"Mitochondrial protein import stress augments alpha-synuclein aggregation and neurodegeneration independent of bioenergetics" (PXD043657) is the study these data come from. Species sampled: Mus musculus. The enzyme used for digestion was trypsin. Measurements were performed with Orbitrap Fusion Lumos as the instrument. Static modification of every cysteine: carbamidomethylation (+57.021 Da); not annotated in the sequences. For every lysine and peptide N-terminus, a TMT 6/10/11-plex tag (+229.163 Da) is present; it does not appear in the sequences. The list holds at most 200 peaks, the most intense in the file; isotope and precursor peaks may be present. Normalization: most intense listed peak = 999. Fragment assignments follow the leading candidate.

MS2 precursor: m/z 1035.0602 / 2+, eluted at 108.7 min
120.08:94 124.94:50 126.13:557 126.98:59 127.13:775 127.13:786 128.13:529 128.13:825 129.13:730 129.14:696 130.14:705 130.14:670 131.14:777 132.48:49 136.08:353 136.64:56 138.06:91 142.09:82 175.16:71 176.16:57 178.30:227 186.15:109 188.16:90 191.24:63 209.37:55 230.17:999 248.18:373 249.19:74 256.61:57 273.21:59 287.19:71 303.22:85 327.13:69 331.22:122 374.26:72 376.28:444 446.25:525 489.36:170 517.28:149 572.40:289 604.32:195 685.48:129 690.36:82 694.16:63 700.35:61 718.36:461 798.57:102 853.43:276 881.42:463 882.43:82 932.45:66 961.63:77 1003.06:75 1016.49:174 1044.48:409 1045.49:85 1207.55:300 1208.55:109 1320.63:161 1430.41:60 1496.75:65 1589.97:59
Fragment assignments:
m/z 376.28: y1
m/z 489.36: y2
m/z 331.22: b1
m/z 446.25: b2
m/z 517.28: b3
m/z 604.32: b4
m/z 718.36: b5
m/z 881.42: b6
m/z 1044.48: b7
m/z 1207.55: b8
m/z 1320.63: b9
m/z 572.40: y3-CH4SO
m/z 685.48: y4-CH4SO
m/z 798.57: y5-CH4SO
m/z 961.63: y6-CH4SO
m/z 700.35: b5-H2O
m/z 303.22: a1
m/z 690.36: a5
m/z 853.43: a6
m/z 1016.49: a7
m/z 1003.06: precursor-CH4SO^2
m/z 327.13: internal YY
m/z 136.08: immonium Y
m/z 230.17: intact tag
m/z 126.13: reporter
m/z 127.13: reporter
m/z 127.13: reporter
m/z 128.13: reporter
m/z 128.13: reporter
m/z 129.13: reporter
m/z 129.14: reporter
m/z 130.14: reporter
m/z 130.14: reporter
m/z 131.14: reporter
m/z 882.43: b6 isotope
m/z 1045.49: b7 isotope
m/z 1208.55: b8 isotope
First choice: TDASNYYYLIM[Oxidation]LK (prob. 99%)
Calculated monoisotopic mass: 2068.0957 Da | Protein's organism: Mus musculus | Stretches of unproven order: I10-M11